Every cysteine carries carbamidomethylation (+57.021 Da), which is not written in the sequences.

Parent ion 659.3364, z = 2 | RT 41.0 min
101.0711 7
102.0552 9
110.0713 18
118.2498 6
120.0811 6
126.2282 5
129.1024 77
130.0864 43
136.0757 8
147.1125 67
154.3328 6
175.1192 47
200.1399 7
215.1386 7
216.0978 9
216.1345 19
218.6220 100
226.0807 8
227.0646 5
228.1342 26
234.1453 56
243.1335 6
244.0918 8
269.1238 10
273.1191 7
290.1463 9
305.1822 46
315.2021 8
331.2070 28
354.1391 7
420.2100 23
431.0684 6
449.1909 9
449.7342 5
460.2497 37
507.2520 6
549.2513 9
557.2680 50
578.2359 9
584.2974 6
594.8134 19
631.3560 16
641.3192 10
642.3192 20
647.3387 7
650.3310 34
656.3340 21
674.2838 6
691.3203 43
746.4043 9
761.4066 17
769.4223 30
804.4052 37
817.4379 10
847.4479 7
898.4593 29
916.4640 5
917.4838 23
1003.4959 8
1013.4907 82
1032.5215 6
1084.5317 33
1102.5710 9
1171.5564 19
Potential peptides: {"ERVGDVLEDASK": "secure"}
Elemental formula: C54H92N16O22; Calculated monoisotopic mass: 1316.6572 Da; Error: +0.8 ppm; Intensity explained: 54%; Cleavages seen: 9 of 11; Observed mass: 1316.658 Da; Order not shown by the fragments: V3-D5
Peak assignments:
mz,ion
102.0552,a1+
129.1024,y1-H2O+
130.0864,y1-NH3+
147.1125,y1+
215.1386,internal-LE-CO
216.1345,y2-H2O+
234.1453,y2+
243.1335,internal-LE
269.1238,b2-NH3+
305.1822,y3+
420.2100,y4+
449.7342,b8++
507.2520,b9++
549.2513,y5+
557.2680,b5+
594.8134,y11++
650.3310,prec-H2O++
656.3340,b6+
761.4066,y7+
769.4223,b7+
898.4593,b8+
1013.4907,b9+
1032.5215,y10+
1084.5317,b10+
1171.5564,b11+

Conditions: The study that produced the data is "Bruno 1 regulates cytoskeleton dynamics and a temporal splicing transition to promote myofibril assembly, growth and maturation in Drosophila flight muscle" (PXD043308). Organism: Drosophila melanogaster. Proteolysis: trypsin. Run on Q Exactive HF, fragmented with HCD.